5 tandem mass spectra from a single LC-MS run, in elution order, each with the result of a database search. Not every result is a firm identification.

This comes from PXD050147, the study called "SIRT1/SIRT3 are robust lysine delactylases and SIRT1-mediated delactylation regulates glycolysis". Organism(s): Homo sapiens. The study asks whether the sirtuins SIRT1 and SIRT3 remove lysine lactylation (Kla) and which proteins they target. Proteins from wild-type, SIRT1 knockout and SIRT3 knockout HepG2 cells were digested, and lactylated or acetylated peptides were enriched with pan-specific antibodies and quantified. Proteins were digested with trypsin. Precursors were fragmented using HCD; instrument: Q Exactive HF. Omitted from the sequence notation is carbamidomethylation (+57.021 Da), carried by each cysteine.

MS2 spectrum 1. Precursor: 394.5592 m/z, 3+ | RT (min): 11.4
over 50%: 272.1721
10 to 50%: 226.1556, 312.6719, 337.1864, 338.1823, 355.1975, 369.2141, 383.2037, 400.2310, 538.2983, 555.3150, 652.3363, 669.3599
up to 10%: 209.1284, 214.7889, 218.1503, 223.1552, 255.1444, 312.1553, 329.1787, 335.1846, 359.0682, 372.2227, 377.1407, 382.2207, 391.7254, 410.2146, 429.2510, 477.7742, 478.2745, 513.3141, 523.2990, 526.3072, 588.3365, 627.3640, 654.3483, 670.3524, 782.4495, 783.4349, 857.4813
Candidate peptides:
  KPEK(+72.02)NLQPR: 75%
Assigned peaks: 272.17 = y(2) | 400.23 = y(3) | 513.31 = y(4) | 627.36 = y(5) | 226.16 = b(2) | 355.20 = b(3) | 555.32 = b(4) | 669.36 = b(5) | 335.18 = b(5)^2+ | 782.45 = b(6) | 391.73 = b(6)^2+ | 255.14 = y(2)-17 | 382.22 = y(3)-18 | 383.20 = y(3)-17 | 209.13 = b(2)-17 | 337.19 = b(3)-18 | 652.34 = b(5)-17 | 654.35 = int PEK(+72.02)NL

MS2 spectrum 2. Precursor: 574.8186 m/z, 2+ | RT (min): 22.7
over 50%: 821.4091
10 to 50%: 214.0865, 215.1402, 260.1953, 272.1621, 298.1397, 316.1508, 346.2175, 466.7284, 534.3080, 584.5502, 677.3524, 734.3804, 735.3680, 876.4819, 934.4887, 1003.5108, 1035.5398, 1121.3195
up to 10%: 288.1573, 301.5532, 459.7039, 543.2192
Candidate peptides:
  ITLSGTNSK(+72.02)R: 75%
Assigned peaks: 677.35 = y(5) | 734.38 = y(6) | 821.41 = y(7) | 934.49 = y(8) | 1035.54 = y(9) | 215.14 = b(2) | 288.16 = int SK(+72.02)

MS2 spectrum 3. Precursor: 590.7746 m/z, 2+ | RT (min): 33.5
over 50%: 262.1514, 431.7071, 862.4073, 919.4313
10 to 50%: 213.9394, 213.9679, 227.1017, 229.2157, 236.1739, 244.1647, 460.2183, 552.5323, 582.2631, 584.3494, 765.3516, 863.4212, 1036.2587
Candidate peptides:
  GGFGPGK(+72.02)MDSR: 35%
Assigned peaks: 262.15 = y(2) | 765.35 = y(6) | 862.41 = y(7) | 431.71 = y(7)^2+ | 919.43 = y(8) | 460.22 = y(8)^2+ | 582.26 = precursor-17^2+

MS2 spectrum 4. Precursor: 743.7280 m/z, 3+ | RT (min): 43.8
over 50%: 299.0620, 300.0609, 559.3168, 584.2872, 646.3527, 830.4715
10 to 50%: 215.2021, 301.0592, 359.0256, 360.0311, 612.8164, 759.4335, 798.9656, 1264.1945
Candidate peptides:
  SSPVNRPSSATNK(+72.02)ALSPVTSR via the M+1 peak: 40%
Assigned peaks: 559.32 = y(5) | 646.35 = y(6) | 759.43 = y(7) | 830.47 = y(8)

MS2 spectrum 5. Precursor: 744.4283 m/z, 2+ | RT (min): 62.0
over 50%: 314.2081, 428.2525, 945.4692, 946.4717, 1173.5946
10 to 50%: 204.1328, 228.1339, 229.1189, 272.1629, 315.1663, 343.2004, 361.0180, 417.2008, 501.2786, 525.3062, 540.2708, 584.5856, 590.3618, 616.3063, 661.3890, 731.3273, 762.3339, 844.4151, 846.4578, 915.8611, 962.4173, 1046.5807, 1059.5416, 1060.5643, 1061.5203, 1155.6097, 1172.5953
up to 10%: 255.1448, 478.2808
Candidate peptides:
  TGLAVTVGQAK(+72.02)SVGK: 80%
  TGLAVTVGQAKSVGK(+72.02): 5%
Same sequence; the site is what is uncertain.
Protein: Treacle protein (TCOF1, Q13428) | Taxon: Homo sapiens
Assigned peaks (first sequence): 204.13 = y(2) | 590.36 = y(5) | 661.39 = y(6) | 846.46 = y(8) | 1046.58 = y(10) | 272.16 = b(3) | 343.20 = b(4) | 525.31 = b(6)-18